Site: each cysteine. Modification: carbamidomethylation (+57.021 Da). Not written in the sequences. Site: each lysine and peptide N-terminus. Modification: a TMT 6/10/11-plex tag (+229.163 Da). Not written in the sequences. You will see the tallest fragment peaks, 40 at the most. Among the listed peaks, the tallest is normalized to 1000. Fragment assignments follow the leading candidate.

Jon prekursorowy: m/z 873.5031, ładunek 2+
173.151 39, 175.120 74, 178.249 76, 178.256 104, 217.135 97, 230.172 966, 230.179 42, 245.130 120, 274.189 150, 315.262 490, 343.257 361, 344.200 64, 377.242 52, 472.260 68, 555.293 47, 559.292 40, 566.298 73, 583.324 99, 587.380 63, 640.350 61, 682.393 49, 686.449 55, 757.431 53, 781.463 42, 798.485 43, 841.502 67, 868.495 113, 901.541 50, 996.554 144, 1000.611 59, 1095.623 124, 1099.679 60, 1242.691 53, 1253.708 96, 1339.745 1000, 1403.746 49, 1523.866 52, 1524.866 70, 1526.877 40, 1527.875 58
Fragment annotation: y1 +R = 175.12 | y2 +V = 274.19 | y12 = 1403.75 | b1 +I = 343.26 | b3 +PF = 587.38 | b4 +V = 686.45 | b6 +QS = 901.54 | b7 +V = 1000.61 | b8 +V = 1099.68 | y5-CH4SO = 583.32 | y6-CH4SO = 682.39 | y7-CH4SO = 781.46 | y8-CH4SO = 868.50 | y9-CH4SO = 996.55 | y10-CH4SO = 1095.62 | y11-CH4SO = 1242.69 | y12-CH4SO = 1339.75 | a1 = 315.26 | precursor-CH4SO++ = 841.50 | internal PFV = 344.20 | internal PFVQ = 472.26 | internal PFVQS = 559.29 | cleaved tag = 230.17
Best hit: IPFVQSVVPM(+15.99)EVR
How sure: 99%
Explained intensity: 79%; Bond coverage: 8 of 12; Observed mass: 1744.992 Da; Order taken from the database: P2-F3, Q5-S6, P9-E11

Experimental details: Organism(s): Desulfitobacterium hafniense DCB-2. The proteins were cleaved with trypsin. The instrument in this experiment was Orbitrap Fusion Lumos; ions were fragmented by HCD.